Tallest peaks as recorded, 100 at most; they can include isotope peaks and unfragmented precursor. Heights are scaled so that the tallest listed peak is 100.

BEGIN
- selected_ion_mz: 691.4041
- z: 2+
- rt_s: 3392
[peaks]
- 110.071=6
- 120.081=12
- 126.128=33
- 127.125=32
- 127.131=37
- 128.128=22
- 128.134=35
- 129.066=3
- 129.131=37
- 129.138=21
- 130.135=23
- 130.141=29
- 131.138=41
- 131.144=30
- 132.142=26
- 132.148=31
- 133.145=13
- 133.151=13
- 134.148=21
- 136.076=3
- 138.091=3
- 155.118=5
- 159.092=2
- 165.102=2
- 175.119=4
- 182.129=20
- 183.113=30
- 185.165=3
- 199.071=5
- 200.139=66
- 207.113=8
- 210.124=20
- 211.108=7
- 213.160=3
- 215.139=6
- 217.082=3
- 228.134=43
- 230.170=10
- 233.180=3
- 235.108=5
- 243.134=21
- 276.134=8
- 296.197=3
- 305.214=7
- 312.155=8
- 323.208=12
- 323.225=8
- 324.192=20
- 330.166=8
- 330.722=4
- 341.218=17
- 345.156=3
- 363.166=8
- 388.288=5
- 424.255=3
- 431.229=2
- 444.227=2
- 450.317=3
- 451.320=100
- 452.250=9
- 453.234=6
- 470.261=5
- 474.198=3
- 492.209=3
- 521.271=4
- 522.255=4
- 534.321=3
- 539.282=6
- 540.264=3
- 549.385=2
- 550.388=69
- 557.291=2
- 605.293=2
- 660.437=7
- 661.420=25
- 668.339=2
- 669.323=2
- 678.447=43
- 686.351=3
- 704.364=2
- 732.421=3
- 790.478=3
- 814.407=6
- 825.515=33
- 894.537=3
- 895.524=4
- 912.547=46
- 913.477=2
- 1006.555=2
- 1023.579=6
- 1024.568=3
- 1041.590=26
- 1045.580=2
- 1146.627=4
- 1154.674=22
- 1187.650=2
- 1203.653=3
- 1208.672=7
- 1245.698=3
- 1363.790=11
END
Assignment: QVLESFQVK(+304.21)
Confidence in the match: very high, 99%
Other possibilities: none
Chemical formula: C57[13C]7H105N13[15N]2O18 | Calculated mass: 1380.7938 Da | Neutral mass: 1380.794 Da
Matched peaks: 120.081 (Imm-F); 126.128 (reporter); 127.125 (reporter); 127.131 (reporter); 128.128 (reporter); 128.134 (reporter); 129.131 (reporter); 129.138 (reporter); 130.135 (reporter); 130.141 (reporter); 131.138 (reporter); 131.144 (reporter); 132.142 (reporter); 132.148 (reporter); 133.145 (reporter); 133.151 (reporter); 134.148 (reporter); 185.165 (internal VL-CO); 199.071 (internal ES-H2O); 200.139 (a2); 207.113 (internal SF-CO); 210.124 (b2-H2O); 211.108 (b2-NH3); 213.160 (internal VL); 215.139 (internal LE-CO); 217.082 (internal ES); 228.134 (b2); 235.108 (internal SF); 243.134 (internal LE); 276.134 (internal FQ); 305.214 (whole tag); 312.155 (internal LES-H2O); 323.208 (b3-H2O); 324.192 (b3-NH3); 330.166 (internal LES); 341.218 (b3); 345.156 (internal SFQ-H2O); 363.166 (internal SFQ); 451.320 (y1); 452.250 (b4-H2O); 453.234 (b4-NH3); 470.261 (b4); 492.209 (internal ESFQ); 539.282 (b5-H2O); 540.264 (b5-NH3); 550.388 (y2); 557.291 (b5); 660.437 (y3-H2O); 661.420 (y3-NH3); 678.447 (y3); 686.351 (b6-H2O); 704.364 (b6); 814.407 (b7-H2O); 825.515 (y4); 894.537 (y5-H2O); 895.524 (y5-NH3); 912.547 (y5); 913.477 (b8-H2O); 1023.579 (y6-H2O); 1024.568 (y6-NH3); 1041.590 (y6); 1154.674 (y7)

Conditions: Organism: Rattus norvegicus. Sample conditions: material: hippocampus; time: young adult (8 weeks old at start); tmt mix: ethanol gavage and water gavage rats; fraction: 23. The proteins had been digested by trypsin. The mass spectrometer was Q Exactive HF.